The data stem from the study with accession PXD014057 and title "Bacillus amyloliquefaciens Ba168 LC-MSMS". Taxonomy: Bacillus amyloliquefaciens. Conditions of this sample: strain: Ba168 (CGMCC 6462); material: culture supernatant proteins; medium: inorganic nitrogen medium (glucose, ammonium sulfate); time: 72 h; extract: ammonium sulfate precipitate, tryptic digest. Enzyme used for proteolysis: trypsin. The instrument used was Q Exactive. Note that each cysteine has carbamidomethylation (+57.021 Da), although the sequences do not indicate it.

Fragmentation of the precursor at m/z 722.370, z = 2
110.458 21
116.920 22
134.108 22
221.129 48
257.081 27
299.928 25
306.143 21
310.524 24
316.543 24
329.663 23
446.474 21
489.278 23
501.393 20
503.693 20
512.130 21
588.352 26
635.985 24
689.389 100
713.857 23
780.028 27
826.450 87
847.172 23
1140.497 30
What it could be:
- LADNGFHTVINSR, probability 90%
Calculated mass: 1442.7266 Da
Bond coverage: 4 of 12
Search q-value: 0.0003
Order not fixed by the main ion series: L1-F6, I10-R13
Annotation: 489.278 [y_4] | 588.352 [y_5] | 689.389 [y_6] | 713.857 [prec-NH3++] | 826.450 [y_7]